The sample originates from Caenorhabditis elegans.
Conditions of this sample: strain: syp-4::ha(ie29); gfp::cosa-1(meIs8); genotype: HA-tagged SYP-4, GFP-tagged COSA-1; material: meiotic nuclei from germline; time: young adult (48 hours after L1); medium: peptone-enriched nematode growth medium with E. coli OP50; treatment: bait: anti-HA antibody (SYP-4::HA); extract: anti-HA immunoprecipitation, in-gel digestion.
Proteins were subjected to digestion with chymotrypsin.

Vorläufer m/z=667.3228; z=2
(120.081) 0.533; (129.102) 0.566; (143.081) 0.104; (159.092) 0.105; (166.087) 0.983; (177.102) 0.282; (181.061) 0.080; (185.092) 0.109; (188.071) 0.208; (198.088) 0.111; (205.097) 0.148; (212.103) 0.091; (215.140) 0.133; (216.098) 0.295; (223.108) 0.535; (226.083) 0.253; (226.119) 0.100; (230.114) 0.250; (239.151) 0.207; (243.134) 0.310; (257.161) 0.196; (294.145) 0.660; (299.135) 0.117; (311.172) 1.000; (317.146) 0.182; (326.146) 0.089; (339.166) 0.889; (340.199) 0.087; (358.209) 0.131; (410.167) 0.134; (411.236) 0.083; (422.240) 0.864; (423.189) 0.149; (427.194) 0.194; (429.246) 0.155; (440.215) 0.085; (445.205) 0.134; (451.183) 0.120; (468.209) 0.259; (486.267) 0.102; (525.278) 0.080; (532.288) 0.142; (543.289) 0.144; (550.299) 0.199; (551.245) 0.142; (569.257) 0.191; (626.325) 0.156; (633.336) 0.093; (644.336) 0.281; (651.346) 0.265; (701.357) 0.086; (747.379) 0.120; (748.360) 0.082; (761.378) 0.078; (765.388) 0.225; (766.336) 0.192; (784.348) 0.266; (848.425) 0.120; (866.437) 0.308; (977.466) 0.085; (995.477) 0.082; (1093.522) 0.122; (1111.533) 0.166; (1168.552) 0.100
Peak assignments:
- 311.172: a3
- 166.087: y1
- 339.166: b3
- 422.240: y4
- 294.145: y3
- 223.108: y2
- 120.081: imm. F
- 243.134: internal-LE
- 866.437: y8
- 216.098: internal-TN
- 784.348: b7
- 651.346: y6
- 468.209: b4
- 226.083: b2
- 230.114: internal-TQ
- 765.388: y7
- 550.299: y5
- 257.161: internal-QK
- 766.336: b7-H2O
- 569.257: b5
- 317.146: internal-TNT
- 1111.533: b10
- 429.246: internal-TQKA
- 205.097: y2-H2O
- 551.245: b5-H2O
- 445.205: internal-TNTQ
- 215.140: internal-LE-CO
- 358.209: internal-TQK
- 1093.522: b10-H2O
- 747.379: y7-H2O
- 848.425: y8-H2O
- 451.183: b4-NH3
- 299.135: internal-TNT-H2O
- 198.088: a2
- 1168.552: b11
- 633.336: y6-H2O
- 212.103: internal-TQ-H2O
- 340.199: internal-TQK-H2O
- 977.466: y9-H2O
- 440.215: a4
- 995.477: y9
- 748.360: y7-NH3
Putative peptide: [-17.0265]-QNLETNTQKAGF, 99%
Modifications: cyclisation to pyroglutamate on the N-terminus | Matched intensity: 76% | Backbone bonds with an ion: 10 of 11 | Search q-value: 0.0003 | Protein: Cytochrome b-c1 complex subunit 1, mitochondrial (ucr-1, P98080) | Protein positions: 392-403 | Order taken from the database: Q1-N2